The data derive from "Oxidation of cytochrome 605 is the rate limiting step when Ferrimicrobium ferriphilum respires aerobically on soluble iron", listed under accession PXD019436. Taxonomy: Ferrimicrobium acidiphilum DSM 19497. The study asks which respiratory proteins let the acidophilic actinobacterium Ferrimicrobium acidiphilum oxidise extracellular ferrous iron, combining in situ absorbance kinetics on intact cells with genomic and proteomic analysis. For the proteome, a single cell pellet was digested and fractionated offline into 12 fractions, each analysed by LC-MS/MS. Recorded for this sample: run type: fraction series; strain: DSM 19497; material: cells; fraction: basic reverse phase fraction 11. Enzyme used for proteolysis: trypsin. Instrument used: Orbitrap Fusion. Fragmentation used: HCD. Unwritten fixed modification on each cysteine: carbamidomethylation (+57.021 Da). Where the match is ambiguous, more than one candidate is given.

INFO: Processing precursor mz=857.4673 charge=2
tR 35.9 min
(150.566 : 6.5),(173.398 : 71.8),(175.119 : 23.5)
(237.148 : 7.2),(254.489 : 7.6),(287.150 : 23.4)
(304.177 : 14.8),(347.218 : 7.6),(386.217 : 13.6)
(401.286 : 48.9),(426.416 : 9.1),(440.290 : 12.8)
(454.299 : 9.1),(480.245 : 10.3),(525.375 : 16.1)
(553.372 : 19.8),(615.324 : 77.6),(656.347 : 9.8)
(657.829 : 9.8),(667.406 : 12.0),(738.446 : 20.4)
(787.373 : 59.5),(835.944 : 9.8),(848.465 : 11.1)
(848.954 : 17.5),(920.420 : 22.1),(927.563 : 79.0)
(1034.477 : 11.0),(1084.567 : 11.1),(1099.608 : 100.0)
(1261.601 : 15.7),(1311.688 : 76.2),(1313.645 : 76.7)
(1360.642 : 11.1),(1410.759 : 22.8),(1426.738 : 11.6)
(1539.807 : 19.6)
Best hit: FRVPDGDVVVNDLIR
Est. probability: 99%
Elemental formula: C76H124N22O23 | Source protein: Glutamate--tRNA ligase (gltX, A0A0D8FW12) | Taxon: Ferrimicrobium acidiphilum | Measured neutral mass: 1712.920 Da | Order not shown by the fragments: F1-R2, P4-D5, G6-D7, N11-D12
What each peak is: y1 at 175.12, b2-NH3 at 287.15, b2 at 304.18, b3-NH3 at 386.22, y3 at 401.29, b5 at 615.32, y12++ at 656.35, b7 at 787.37, precursor-H2O++ at 848.47, precursor-NH3++ at 848.95, y8 at 927.56, b10 at 1084.57, y10 at 1099.61, y12 at 1311.69, b12 at 1313.65, y13 at 1410.76, b13 at 1426.74, b14 at 1539.81